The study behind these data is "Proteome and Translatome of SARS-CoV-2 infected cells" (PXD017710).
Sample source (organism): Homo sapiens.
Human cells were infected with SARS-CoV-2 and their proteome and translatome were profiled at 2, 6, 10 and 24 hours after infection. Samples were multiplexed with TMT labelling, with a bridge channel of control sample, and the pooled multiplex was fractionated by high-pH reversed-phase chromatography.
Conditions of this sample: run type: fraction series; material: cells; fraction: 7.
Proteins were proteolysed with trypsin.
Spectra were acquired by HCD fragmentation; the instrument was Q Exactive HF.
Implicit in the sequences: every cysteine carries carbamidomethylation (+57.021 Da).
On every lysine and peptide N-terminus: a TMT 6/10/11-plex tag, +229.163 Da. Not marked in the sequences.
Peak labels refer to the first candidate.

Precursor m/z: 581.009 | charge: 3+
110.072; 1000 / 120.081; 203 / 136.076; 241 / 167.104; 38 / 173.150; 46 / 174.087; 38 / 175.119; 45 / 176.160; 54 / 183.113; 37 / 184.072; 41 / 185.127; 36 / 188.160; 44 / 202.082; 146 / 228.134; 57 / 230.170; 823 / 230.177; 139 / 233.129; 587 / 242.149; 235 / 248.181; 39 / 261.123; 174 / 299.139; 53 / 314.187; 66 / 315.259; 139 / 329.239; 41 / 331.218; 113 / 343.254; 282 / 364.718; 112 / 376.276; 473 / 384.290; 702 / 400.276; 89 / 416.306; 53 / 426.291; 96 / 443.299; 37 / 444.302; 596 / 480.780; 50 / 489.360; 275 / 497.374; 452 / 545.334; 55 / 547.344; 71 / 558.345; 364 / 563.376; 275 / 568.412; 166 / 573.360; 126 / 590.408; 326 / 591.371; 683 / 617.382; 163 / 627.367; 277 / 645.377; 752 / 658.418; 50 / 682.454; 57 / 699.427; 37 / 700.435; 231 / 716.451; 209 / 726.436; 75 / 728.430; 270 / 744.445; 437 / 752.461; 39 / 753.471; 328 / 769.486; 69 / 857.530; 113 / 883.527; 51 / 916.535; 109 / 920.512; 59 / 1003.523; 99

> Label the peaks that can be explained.
| m/z | ion |
|---|---|
| 376.276 | y1 |
| 489.360 | y2 |
| 590.408 | y3 |
| 753.471 | y4 |
| 916.535 | y5 |
| 343.254 | b1 |
| 444.302 | b2 |
| 591.371 | b3 |
| 728.430 | b4 |
| 364.718 | b4 2+ |
| 426.291 | b2-H2O |
| 573.360 | b3-H2O |
| 315.259 | a1 |
| 416.306 | a2 |
| 563.376 | a3 |
| 700.435 | a4 |
| 233.129 | PY-CO internal |
| 261.123 | PY internal |
| 110.072 | imm H |
| 120.081 | imm F |
| 136.076 | imm Y |
| 230.170 | intact tag |

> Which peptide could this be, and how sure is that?
ITFHPYYTIK
P(correct): 0.99
Not ruled out: none in contention

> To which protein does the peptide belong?
Cytochrome b (MT-CYB, P00156), residues 218 to 227.

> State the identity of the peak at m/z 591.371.
The signal at m/z 591.371 corresponds to b3, namely the first 3 residues (ITF), charge 1+.

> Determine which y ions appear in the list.
y1, y2, y3, y4 and y5.